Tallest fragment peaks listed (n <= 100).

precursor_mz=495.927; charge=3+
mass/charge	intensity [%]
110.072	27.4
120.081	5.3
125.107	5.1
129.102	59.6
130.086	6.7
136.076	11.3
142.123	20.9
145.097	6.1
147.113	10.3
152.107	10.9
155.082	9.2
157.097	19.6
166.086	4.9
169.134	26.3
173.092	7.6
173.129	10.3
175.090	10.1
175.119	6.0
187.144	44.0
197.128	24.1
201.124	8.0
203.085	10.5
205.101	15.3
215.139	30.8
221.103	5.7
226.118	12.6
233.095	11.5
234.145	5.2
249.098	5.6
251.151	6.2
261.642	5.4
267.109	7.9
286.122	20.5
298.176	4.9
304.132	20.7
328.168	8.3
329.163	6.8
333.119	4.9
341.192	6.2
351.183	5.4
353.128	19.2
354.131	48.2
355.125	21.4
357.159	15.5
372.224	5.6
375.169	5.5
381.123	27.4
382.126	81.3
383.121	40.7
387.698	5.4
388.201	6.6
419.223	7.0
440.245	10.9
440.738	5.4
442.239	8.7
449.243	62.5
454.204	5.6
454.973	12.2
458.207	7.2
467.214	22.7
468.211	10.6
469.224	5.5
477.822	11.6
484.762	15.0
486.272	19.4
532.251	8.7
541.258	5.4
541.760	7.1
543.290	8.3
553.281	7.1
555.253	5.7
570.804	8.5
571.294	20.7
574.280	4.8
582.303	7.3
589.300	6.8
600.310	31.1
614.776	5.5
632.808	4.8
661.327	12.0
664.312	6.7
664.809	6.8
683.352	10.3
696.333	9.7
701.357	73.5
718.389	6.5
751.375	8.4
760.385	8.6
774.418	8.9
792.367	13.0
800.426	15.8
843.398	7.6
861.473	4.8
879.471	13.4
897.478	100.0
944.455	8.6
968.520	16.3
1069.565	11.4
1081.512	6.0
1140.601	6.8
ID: LTMATAPVTGTTGHK
Confidence: 0.99
Molecular formula: C63H108N18O21S; Share of listed intensity explained: 53%; From protein: Retinoblastoma-like protein 1 (RBL1, P28749); Location: 703-717; Neutral mass: 1484.759 Da; Order taken from the database: L1-T2, G13-H14
Fragment matches: 110.07 = immonium H | 129.10 = y1-H2O | 130.09 = y1-NH3 | 145.10 = internal AT-CO | 147.11 = y1 | 155.08 = internal AT-H2O | 173.09 = internal AT | 173.13 = internal VT-CO | 175.09 = internal MA-CO | 187.14 = a2 | 197.13 = b2-H2O | 201.12 = internal VT | 203.09 = internal MA | 205.10 = internal TM-CO | 215.14 = b2 | 233.10 = internal TM | 286.12 = internal TMA-H2O | 298.18 = internal PVT | 304.13 = internal TMA | 328.17 = b3-H2O | 341.19 = y3 | 351.18 = y7 2+ | 375.17 = internal MATA | 442.24 = y4 | 449.24 = y9 2+ | 484.76 = y10 2+ | 543.29 = y5 | 570.80 = y12 2+ | 571.29 = b6-H2O | 582.30 = y6-H2O | 589.30 = b6 | 600.31 = y6 | 661.33 = b14-H2O 2+ | 683.35 = y7-H2O | 701.36 = y7 | 800.43 = y8 | 879.47 = y9-H2O | 897.48 = y9 | 968.52 = y10 | 1069.57 = y11 | 1140.60 = y12

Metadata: Source species: Homo sapiens. Fragmentation technique: HCD.